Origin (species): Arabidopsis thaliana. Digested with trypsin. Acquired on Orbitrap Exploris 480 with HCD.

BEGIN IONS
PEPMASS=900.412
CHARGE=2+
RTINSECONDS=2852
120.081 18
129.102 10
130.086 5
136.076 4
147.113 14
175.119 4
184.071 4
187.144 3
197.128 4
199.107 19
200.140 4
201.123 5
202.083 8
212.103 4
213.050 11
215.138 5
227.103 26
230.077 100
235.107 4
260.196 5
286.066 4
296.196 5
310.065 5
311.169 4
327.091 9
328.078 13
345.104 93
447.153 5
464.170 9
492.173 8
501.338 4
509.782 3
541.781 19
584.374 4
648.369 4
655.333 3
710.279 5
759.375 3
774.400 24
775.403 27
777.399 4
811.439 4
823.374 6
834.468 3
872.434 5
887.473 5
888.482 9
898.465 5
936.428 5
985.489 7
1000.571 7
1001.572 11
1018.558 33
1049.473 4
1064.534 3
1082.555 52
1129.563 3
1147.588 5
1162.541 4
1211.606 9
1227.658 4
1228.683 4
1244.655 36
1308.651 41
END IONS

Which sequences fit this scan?
NDDFPEPSSYM(+15.99)QLLK (99%)

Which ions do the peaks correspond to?
147.113  y1
260.196  y2
501.338  y4
648.369  y5
811.439  y6
898.465  y7
1082.555  y9
541.781  y9^2
1211.606  y10
1308.651  y11
230.077  b2
345.104  b3
492.173  b4
129.102  y1-18
130.086  y1-17
584.374  y5-64
834.468  y7-64
1018.558  y9-64
509.782  y9-64^2
1244.655  y11-64
213.050  b2-17
327.091  b3-18
328.078  b3-17
202.083  a2
199.107  int PE-28
227.103  int PE
710.279  int PSSYM(+15.99)Q
120.081  immonium F
136.076  immonium Y

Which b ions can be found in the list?
b2, b3 and b4.

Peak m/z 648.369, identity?
Peak m/z 648.369 -> y5: the last 5 residues (MQLLK), charge 1+.

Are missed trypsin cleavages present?
None were missed.